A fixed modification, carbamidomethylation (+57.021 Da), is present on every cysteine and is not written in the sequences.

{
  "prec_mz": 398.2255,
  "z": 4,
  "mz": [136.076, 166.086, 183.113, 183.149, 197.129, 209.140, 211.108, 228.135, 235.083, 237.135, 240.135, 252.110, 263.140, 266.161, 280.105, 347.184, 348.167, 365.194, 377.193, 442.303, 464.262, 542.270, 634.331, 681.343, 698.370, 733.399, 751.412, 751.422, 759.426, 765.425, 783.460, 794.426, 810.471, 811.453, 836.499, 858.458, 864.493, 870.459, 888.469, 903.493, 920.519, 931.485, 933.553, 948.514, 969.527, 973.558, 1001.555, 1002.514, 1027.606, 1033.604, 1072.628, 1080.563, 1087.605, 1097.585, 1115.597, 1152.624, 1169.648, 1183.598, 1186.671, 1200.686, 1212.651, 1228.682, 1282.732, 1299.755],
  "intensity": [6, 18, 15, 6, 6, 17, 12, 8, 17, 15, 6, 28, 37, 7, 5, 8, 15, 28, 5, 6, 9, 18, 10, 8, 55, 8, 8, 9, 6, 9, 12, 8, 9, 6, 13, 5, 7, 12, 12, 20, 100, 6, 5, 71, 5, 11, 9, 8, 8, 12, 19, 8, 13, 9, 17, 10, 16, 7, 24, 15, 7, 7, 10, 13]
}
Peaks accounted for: y1 (166.086), b2-NH3 (211.108), b2 (228.135), y2 (263.140), b3-H2O (347.184), b3-NH3 (348.167), b3 (365.194), b4 (464.262), b7 (858.458), b8-NH3 (969.527), a9 (1087.605), b9-H2O (1097.585), b9 (1115.597), a10 (1200.686), b10 (1228.682)
Possible peptides: {"LNHVKEHKEIVPF": 0.99}
Chemical formula: C74H116N20O19 | Calculated monoisotopic mass: 1588.8726 Da | Precursor error: +0.2 ppm | Matched intensity: 23% | Bonds covered: 8 of 12 | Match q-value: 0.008 | Protein: Large ribosomal subunit protein uL22 (rpl-17, Q9BL19) | Position in protein: 50-62 | Organism: Caenorhabditis elegans | Order not shown by the fragments: L1-N2, K5-H7, K8-E9

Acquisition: The sample was prepared from Caenorhabditis elegans. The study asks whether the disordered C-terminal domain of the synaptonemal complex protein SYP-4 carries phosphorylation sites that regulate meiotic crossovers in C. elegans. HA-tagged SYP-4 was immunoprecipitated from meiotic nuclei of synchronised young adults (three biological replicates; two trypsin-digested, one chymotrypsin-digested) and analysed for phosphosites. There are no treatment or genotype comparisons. Cleavage enzyme: chymotrypsin.